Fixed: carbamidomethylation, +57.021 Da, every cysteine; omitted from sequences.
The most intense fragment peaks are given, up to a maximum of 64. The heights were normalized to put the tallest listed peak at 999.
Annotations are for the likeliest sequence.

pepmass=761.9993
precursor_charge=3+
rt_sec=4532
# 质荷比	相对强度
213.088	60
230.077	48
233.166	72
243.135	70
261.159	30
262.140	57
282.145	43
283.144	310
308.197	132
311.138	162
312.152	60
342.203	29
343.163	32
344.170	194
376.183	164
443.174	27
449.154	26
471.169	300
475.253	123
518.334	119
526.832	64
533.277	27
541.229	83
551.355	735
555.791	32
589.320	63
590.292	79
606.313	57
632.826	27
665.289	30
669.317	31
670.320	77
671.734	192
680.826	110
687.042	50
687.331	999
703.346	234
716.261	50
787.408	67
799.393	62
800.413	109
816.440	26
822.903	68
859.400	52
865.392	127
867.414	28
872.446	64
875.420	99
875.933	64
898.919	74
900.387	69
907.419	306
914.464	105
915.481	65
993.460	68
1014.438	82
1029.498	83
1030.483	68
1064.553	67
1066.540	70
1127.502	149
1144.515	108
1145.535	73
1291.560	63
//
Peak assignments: 262.140: y(2), 376.183: y(3), 475.253: y(4), 687.331: y(6), 344.170: y(6)^2, 800.413: y(7), 914.464: y(8), 1029.498: y(9), 1144.515: y(10), 1291.560: y(11), 907.419: y(16)^2, 311.138: b(2), 471.169: b(3), 865.392: b(7), 993.460: b(8), 669.317: y(6)-H2O, 1127.502: y(10)-NH3, 875.420: y(16)-CH4SO^2, 283.144: a(2), 443.174: a(3), 213.088: int PD, 230.077: int DN, 282.145: int PPS, 343.163: int DNL, 541.229: int PDVND, 670.320: int PPSLQM(+15.99)
Suggested sequence: FYCPPSLQM(+15.99)DDNLPDVNDK (confidence 99%)
Formula: C98H146N24O35S2; Precursor error: -2.8 ppm; Explained intensity: 54%; Backbone bonds with an ion: 12 of 18; Source protein: Zinc finger protein 800 (ZNF800, Q2TB10); Neutral mass: 2282.976 Da; Residues whose order the peaks leave open: F1-Y2, P4-L7, P14-D15, D18-K19

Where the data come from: Sample from Homo sapiens. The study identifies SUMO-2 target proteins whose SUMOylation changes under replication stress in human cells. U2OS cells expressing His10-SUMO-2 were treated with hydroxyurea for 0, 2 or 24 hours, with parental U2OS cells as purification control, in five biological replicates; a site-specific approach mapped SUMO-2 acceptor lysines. Sample details: strain: U2OS; treatment: untreated; time: 0 h; extract: His10-SUMO-2 conjugate purification (denaturing). Protein digestion was performed with trypsin. Fragmented using HCD.